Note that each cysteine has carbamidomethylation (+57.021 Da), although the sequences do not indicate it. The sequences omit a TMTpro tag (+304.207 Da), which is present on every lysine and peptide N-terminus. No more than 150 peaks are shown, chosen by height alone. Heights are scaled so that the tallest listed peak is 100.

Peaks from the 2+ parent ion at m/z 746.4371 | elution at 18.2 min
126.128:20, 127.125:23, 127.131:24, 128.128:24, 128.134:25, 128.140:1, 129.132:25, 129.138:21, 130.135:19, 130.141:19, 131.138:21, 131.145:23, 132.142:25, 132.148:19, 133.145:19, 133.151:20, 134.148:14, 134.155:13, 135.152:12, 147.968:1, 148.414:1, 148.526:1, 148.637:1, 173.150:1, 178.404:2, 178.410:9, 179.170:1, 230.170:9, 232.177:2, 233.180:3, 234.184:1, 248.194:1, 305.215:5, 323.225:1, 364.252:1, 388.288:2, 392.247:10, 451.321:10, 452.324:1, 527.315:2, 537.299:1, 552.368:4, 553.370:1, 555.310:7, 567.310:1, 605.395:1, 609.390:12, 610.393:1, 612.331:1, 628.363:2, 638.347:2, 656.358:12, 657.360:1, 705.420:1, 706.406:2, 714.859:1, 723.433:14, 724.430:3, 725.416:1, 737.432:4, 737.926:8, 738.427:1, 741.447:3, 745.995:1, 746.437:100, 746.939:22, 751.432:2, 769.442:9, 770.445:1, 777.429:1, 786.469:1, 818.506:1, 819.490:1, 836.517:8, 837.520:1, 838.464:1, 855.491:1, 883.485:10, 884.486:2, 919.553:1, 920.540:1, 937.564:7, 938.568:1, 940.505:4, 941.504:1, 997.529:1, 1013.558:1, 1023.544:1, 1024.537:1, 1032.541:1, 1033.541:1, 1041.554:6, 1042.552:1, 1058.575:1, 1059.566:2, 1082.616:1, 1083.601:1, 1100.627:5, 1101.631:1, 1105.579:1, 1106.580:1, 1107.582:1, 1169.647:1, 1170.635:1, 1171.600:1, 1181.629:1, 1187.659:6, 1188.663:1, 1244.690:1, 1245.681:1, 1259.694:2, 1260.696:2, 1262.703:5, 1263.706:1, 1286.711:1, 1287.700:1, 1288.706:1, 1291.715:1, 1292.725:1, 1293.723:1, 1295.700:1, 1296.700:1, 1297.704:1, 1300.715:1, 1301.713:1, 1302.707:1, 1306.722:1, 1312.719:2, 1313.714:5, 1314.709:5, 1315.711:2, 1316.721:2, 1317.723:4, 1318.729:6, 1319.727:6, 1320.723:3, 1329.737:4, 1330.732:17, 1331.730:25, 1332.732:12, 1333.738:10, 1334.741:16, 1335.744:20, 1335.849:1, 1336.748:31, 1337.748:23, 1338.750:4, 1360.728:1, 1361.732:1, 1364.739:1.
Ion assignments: reporter = 126.128, reporter = 127.125, reporter = 127.131, reporter = 128.128, reporter = 128.134, reporter = 128.140, reporter = 129.132, reporter = 129.138, reporter = 130.135, reporter = 130.141, reporter = 131.138, reporter = 131.145, reporter = 132.142, reporter = 132.148, reporter = 133.145, reporter = 133.151, reporter = 134.148, reporter = 134.155, reporter = 135.152, cleaved tag = 305.215, a_1 = 364.252, b_1 = 392.247, y_1 = 451.321, y_1 isotope = 452.324, a_2 = 527.315, b_2-H2O = 537.299, y_2 = 552.368, y_2 isotope = 553.370, b_2 = 555.310, y_3 = 609.390, y_3 isotope = 610.393, a_3 = 628.363, b_3-H2O = 638.347, b_3 = 656.358, b_3 isotope = 657.360, y_4-H2O = 705.420, y_4-NH3 = 706.406, y_4 = 723.433, y_4 isotope = 724.430, prec-H2O^2 = 737.432, prec-NH3^2 = 737.926, prec-NH3^2 isotope = 738.427, a_4 = 741.447, prec^2 = 746.437, prec^2 isotope = 746.939, b_4-H2O = 751.432, b_4 = 769.442, b_4 isotope = 770.445, y_5-H2O = 818.506, y_5-NH3 = 819.490, y_5 = 836.517, y_5 isotope = 837.520, a_5 = 855.491, b_5 = 883.485, b_5 isotope = 884.486, y_6-H2O = 919.553, y_6-NH3 = 920.540, y_6 = 937.564, y_6 isotope = 938.568, b_6 = 940.505, b_6 isotope = 941.504, a_7 = 1013.558, b_7-H2O = 1023.544, b_7 = 1041.554, b_7 isotope = 1042.552, y_7-H2O = 1082.616, y_7-NH3 = 1083.601, y_7 = 1100.627, y_7 isotope = 1101.631
Putative IDs:
* SYTLNGTK	high
Modifications: only the fixed ones
Molecular formula: C54[13C]14H112N12[15N]4O20
Monoisotopic mass: 1490.8590 Da
Matched intensity: 70%
Bonds covered: 7 of 7
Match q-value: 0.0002
Source protein: Glutaryl-CoA dehydrogenase, mitochondrial (GCDH, Q92947)
Residues: 203-210
Precursor neutral mass: 1490.860 Da
Residues the ladder does not order: none

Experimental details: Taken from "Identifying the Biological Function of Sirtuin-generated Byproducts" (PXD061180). The material is from Homo sapiens. Digestion was done with trypsin. Data were collected with HCD fragmentation on Orbitrap Fusion Lumos.